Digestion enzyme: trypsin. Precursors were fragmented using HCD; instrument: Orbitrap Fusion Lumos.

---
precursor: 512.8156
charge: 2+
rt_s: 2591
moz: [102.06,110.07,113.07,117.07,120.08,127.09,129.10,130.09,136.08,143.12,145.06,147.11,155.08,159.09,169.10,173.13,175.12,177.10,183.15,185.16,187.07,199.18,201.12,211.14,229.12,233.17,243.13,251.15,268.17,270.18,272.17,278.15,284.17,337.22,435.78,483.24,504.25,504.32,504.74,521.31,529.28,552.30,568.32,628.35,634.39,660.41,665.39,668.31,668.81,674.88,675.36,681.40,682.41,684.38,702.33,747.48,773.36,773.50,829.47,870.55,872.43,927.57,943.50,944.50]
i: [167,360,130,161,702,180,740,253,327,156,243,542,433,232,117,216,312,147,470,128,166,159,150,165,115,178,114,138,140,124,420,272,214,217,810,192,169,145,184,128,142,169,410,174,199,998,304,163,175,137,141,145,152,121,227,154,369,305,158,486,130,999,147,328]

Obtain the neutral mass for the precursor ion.
Evaluating 2 × (m/z − 1.00728) gives 1023.617 Da.

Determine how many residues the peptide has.
10 residues.

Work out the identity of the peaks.
y1	147.11
y2	278.15
y4	504.32
y6	660.41
y7	773.50
y8	870.55
y8++	435.78
y9	927.57
b2	155.08
b6	521.31
b7	634.39
b8	747.48
y1-H2O	129.10
y1-NH3	130.09
a2	127.09
internal GPI	268.17
internal IGV	270.18

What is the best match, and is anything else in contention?
1. PGPIGVLLMK (99%)

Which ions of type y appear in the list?
y1, y2, y4, y6, y7, y8 and y9.